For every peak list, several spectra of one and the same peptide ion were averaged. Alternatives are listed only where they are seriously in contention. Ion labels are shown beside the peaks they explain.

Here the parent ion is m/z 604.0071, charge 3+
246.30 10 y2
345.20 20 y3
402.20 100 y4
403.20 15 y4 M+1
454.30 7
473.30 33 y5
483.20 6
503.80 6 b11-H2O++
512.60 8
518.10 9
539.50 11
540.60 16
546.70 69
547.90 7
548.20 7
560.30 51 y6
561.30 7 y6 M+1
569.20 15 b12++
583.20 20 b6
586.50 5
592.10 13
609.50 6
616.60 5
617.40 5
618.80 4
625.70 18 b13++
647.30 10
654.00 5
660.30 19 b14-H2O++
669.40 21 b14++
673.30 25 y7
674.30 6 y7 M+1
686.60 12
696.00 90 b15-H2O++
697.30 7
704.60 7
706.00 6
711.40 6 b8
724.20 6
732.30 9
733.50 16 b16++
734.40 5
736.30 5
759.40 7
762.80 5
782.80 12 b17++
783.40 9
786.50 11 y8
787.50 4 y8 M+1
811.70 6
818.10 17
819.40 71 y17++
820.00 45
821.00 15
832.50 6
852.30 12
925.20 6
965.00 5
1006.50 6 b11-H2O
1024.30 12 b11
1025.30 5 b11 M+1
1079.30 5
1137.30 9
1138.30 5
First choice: ATPALEGADVVLISAGVAR - near certain
Modifications: none; Share of listed intensity explained: 60%; Backbone bonds with an ion: 10 of 18; From protein: Malate dehydrogenase (mdh, P61889); Taxon: Escherichia coli

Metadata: The analysed material came from Escherichia coli. The data were collected using CID fragmentation. The fragment scans are low resolution (about ±0.5 m/z).